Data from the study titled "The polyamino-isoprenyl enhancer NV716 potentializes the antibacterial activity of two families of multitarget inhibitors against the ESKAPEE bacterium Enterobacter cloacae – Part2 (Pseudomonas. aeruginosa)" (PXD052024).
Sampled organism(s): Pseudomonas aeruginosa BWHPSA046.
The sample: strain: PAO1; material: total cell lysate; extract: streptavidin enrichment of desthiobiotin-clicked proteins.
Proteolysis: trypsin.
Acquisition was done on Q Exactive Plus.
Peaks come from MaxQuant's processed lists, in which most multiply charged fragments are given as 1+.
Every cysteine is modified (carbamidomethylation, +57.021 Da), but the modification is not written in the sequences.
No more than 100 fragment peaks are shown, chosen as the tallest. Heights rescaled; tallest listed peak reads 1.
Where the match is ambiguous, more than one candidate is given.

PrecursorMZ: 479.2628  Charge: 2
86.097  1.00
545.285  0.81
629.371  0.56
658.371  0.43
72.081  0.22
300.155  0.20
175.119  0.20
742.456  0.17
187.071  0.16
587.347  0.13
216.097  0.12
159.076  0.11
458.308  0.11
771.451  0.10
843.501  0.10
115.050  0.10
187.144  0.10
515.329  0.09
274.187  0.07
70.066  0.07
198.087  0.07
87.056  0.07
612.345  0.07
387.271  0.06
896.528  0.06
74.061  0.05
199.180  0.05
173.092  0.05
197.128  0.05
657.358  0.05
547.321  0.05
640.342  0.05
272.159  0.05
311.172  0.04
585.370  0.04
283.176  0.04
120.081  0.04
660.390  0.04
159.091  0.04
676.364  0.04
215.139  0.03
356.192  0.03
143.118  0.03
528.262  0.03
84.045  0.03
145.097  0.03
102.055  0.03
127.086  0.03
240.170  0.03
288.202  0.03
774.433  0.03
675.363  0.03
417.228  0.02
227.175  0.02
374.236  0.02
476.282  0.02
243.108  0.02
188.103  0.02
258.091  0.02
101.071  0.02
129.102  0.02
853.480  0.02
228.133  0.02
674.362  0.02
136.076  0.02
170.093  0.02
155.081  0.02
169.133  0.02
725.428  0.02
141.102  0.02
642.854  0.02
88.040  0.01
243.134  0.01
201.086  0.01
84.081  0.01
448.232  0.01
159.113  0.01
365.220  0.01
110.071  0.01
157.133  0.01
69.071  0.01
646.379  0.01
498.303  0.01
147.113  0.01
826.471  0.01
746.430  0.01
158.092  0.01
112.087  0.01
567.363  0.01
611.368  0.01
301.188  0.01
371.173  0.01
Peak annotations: [(175.119, "y1 +R"), (288.202, "y2 +L"), (448.232, "y3 +C"), (545.285, "y4 +P"), (658.371, "y5 +L"), (771.451, "y6 +I"), (187.071, "b2 +DA"), (300.155, "b3 +I"), (158.092, "y1-NH3"), (528.262, "y4-NH3"), (88.040, "a1"), (159.076, "a2"), (272.159, "a3"), (199.180, "int IL-CO"), (227.175, "int IL"), (258.091, "int PC"), (371.173, "int LPC"), (70.066, "imm. P"), (86.097, "imm. L/I"), (112.087, "imm. R-NH3")]
First choice: DAILPCLR
Assignment confidence: 99%
Modifications: only the fixed ones
Bond coverage: 6 of 7
Precursor neutral mass: 956.511 Da